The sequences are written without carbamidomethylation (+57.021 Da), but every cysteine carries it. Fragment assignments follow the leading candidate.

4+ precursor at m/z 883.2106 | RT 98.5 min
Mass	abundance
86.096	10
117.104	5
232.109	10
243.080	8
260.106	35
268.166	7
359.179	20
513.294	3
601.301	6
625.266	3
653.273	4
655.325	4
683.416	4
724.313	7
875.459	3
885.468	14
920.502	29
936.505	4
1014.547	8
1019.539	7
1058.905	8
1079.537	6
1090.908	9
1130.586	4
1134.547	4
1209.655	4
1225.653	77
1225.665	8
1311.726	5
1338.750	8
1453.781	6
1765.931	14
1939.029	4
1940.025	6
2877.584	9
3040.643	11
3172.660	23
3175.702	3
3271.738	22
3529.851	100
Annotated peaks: 920.502 y(8) | 1225.653 y(11) | 1338.750 y(12) | 1453.781 y(13) | 1939.029 y(17) | 1019.539 y(18)(2+) | 1090.908 y(30)(3+) | 260.106 b(2) | 359.179 b(3) | 653.273 b(5) | 724.313 b(6) | 232.109 a(2) | 601.301 int PQLFD | 86.096 L/I immonium | 1940.025 y(17) 13C
Top hit: VCVMYAGQAVEVGQVPQLFDIPAHPYSEALLK
Est. probability: 90%
Close rivals: none
Formula: C161H249N39O46S2 | Theoretical neutral mass: 3528.7785 Da | Error: +9.8 ppm | Share of listed intensity explained: 46% | Bond coverage: 10 of 31 | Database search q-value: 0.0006 | Observed mass: 3528.813 Da | Stretches of unproven order: V1-C2, M4-Y5, G7-Q14, P16-F19, P22-H24, P25-K32

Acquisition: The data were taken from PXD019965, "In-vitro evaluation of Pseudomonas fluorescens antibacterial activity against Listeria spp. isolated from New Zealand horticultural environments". The biological material was derived from Pseudomonas fluorescens. Experimental condition: material: cells; medium: BHI broth; time: 24 h growth; extract: whole-cell lysate, tryptic digest. Proteolytic enzyme: trypsin. Recorded on TripleTOF 6600.